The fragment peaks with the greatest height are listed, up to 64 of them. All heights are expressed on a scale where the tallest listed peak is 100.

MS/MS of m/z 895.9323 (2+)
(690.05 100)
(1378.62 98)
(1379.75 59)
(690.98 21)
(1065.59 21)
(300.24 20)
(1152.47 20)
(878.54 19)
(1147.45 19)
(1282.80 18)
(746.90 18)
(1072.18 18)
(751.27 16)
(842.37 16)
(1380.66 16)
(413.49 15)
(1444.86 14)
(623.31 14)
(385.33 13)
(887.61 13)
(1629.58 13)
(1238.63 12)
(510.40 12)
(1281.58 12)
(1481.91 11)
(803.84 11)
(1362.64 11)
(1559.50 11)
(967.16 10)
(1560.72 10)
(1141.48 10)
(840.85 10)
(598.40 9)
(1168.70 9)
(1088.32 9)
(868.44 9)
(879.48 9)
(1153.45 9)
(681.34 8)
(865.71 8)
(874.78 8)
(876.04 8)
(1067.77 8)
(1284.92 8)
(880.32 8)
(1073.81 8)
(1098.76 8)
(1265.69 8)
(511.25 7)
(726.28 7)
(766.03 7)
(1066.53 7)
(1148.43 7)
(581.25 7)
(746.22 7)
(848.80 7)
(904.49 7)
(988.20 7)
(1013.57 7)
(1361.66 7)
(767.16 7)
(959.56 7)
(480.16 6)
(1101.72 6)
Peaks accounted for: y(5) (623.31); y(6) (751.27); y(9) (1065.59); y(10) (1152.47); y(12) (1378.62); y(12)++ (690.05); y(14)++ (803.84); b(3) (300.24); b(4) (413.49); b(7) (726.28); b(11) (1168.70); b(13) (1444.86); y(12)-NH3 (1361.66); a(4) (385.33); b(5) or y(4) (510.40); y(11) or b(12) (1281.58); y(9) M+1 (1066.53); y(10) M+1 (1153.45); y(12) M+1 (1379.75)
Best match: LADLPESGQEQLYDGR 99%
Modifications: none; Molecular formula: C76H119N21O29; Precursor mass error: +1.0 ppm; Intensity explained: 50%; Bond coverage: 8 of 15; Residues the ladder does not order: L1-A2, P5-E6, G8-E10, L12-Y13, D14-R16

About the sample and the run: Digestion was done with trypsin. MS2 resolution: low (0.5 m/z tolerance).